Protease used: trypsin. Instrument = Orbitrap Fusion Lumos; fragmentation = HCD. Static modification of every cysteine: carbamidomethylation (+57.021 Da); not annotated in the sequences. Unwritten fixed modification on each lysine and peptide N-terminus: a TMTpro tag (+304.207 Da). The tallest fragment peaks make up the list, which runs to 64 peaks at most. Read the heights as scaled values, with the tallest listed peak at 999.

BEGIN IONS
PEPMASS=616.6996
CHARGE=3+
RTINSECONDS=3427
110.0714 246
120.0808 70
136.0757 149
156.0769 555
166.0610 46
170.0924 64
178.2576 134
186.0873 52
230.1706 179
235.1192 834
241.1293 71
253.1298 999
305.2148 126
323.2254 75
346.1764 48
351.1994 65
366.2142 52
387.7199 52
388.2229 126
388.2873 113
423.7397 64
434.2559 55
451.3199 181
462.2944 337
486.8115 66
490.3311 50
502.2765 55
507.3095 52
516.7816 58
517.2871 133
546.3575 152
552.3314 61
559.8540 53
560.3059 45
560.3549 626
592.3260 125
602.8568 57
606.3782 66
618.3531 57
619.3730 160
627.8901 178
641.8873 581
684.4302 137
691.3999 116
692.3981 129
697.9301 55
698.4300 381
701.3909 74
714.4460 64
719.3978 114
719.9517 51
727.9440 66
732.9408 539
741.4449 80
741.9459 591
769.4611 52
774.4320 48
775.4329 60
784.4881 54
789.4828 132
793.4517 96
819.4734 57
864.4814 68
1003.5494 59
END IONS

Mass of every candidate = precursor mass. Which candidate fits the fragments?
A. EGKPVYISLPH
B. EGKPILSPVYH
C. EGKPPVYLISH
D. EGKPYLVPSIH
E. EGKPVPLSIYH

The answer is A. Compare the matched b and y ions: 9 for A, 3 for B, 4 for C, 4 for D and 4 for E.

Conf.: 0.99
Marked peaks:
* 156.0769 = y1
* 253.1298 = y2
* 366.2142 = y3
* 434.2559 = b1
* 462.2944 = b3^2
* 560.3549 = b5^2
* 641.8873 = b6^2
* 698.4300 = b7^2
* 741.9459 = b8^2
* 235.1192 = y2-H2O
* 732.9408 = b8-H2O^2
* 789.4828 = b9-H2O^2
* 490.3311 = GK internal
* 560.3059 = PVYIS internal
* 110.0714 = imm H
* 136.0757 = imm Y
* 305.2148 = cleaved tag